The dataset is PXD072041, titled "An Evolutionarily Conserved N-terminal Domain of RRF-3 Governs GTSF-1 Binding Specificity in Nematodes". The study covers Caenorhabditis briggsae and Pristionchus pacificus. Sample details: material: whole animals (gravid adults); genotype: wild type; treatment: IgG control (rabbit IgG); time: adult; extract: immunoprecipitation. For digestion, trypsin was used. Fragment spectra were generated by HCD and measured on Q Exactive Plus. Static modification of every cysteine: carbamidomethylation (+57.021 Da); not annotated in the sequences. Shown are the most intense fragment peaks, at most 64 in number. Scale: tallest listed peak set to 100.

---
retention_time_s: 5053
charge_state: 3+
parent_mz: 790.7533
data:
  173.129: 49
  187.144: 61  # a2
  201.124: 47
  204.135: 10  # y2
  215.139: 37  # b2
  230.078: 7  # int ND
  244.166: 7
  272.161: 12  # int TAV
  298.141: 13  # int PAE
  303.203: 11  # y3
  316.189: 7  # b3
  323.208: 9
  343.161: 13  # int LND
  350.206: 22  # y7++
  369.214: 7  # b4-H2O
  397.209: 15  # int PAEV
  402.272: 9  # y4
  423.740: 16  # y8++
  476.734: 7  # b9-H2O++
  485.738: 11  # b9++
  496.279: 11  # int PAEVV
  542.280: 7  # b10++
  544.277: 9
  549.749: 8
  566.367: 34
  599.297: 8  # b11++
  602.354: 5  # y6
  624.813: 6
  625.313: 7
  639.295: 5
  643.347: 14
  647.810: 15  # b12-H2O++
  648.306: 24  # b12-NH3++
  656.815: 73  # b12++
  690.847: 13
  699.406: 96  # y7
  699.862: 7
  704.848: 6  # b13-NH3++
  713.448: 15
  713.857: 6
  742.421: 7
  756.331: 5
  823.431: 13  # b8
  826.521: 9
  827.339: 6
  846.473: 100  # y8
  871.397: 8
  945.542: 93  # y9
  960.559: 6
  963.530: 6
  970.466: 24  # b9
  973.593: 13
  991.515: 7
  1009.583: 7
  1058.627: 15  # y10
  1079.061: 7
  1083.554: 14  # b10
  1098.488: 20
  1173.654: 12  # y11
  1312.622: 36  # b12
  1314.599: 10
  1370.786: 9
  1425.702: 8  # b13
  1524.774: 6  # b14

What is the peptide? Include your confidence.
TLTAVHEAM(+15.99)LNDIVFPAEVVGK, 0.99

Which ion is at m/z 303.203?
The peak at m/z 303.203 belongs to y3, i.e. the last 3 residues (VGK), charge 1+.

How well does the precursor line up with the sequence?
The error is +3.4 ppm, given a calculated m/z of 790.7506.

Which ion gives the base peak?
The ion y8 gives the peak at m/z 846.473; it corresponds to the last 8 residues (FPAEVVGK), charge 1+.